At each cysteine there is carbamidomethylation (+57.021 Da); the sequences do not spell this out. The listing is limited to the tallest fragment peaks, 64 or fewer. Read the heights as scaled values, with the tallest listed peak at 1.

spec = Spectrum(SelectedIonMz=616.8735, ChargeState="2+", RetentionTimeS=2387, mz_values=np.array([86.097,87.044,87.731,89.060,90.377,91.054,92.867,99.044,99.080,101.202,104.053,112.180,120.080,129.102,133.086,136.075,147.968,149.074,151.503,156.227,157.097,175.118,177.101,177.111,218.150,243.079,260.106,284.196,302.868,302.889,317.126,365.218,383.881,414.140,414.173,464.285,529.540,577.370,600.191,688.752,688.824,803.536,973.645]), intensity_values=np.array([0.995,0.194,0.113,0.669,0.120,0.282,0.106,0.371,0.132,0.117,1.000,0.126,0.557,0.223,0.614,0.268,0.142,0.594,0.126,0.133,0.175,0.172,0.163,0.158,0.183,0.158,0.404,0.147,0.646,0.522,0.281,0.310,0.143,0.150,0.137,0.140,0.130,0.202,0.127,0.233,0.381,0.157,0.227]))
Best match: MQGLLLLVFAK
Match confidence: near certain
Mods: none
Molecular formula: C59H101N13O13S
Bond coverage: 7 of 10
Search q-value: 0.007
Protein match: Inositol polyphosphate 5-phosphatase K (Inpp5k, Q8C5L6)
Protein positions: 111-121
Organism: Mus musculus
Observed mass: 1231.732 Da
Residues whose order the peaks leave open: M1-Q2, A10-K11
Fragment annotation: 218.150 y2 | 365.218 y3 | 464.285 y4 | 577.370 y5 | 803.536 y7 | 973.645 y9 | 260.106 b2 | 317.126 b3 | 129.102 y1-H2O | 243.079 b2-NH3 | 284.196 internal-GLL | 86.097 Imm-L/I | 104.053 Imm-M | 120.080 Imm-F

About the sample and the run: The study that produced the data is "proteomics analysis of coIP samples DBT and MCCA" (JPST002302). Sample source (organism): Mus musculus. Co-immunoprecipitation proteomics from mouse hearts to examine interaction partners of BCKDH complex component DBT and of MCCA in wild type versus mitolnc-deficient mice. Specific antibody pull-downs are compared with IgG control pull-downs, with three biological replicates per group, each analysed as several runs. Conditions of this sample: genotype: wild type; treatment: IgG control pull-down. The proteins had been digested by trypsin. These are HCD spectra acquired on Q Exactive.